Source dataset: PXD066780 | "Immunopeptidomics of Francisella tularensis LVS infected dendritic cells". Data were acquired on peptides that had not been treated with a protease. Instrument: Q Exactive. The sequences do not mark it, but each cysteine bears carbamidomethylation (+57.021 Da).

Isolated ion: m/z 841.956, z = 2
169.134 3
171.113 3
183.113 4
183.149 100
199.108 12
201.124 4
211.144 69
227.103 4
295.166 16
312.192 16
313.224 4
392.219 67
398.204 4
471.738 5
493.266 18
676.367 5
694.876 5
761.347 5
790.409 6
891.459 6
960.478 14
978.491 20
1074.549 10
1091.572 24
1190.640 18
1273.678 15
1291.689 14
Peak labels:
ion	m/z
internal TP-CO	171.113
b2-NH3	183.113
internal PI-CO	183.149
internal TP	199.108
internal SL	201.124
internal PI	211.144
y2	295.166
internal TPI	312.192
b3	313.224
y3	392.219
y4	493.266
b6	676.367
b13²⁺	694.876
b7	790.409
b8	891.459
b9-H2O	960.478
b9	978.491
b10-NH3	1074.549
b10	1091.572
b11	1190.640
b12-H2O	1273.678
b12	1291.689
Candidate sequences:
- KALDTFNTSLVTPIY	near certain
Molecular formula: C78H123N17O24; Matched intensity: 96%; Bond coverage: 9 of 14; From protein: Magnesium transporter NIPA3 (Nipal1, Q8BMW7); Residues: 296-310; Species: Mus musculus; Observed mass: 1681.897 Da